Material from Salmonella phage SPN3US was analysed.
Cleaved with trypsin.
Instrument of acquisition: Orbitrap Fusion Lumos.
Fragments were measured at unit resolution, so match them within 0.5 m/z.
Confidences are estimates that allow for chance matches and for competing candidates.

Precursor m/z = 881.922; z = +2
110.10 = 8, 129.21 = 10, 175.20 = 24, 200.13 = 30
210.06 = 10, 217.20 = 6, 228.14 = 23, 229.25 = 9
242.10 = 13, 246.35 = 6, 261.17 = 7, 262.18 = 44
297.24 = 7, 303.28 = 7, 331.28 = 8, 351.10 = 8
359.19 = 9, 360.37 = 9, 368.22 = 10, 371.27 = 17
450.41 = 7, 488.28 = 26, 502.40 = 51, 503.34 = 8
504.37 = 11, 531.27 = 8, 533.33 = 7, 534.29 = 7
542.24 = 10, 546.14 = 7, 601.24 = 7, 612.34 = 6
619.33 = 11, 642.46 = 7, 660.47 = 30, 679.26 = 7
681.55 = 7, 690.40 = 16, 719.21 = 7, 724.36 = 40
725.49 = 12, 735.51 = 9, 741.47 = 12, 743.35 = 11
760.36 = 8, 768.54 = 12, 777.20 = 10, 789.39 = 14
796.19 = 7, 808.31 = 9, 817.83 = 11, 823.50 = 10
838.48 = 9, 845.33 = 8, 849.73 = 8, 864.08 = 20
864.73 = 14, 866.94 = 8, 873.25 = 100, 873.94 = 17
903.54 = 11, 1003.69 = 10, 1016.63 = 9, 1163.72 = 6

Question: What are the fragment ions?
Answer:
175.20: y1
246.35: y2
303.28: y3
504.37: y5
619.33: y6
690.40: y7
789.39: y8
903.54: y9
1016.63: y10
1163.72: y11
242.10: b2
371.27: b3
228.14: y2-H2O
601.24: y6-H2O
873.25: prec-H2O²⁺

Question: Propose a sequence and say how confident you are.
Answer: IQEQTM[Oxidation]LNVADNSGAR [high, 99%]

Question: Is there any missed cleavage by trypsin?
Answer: No site was missed.

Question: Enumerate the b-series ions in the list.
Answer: b2 and b3.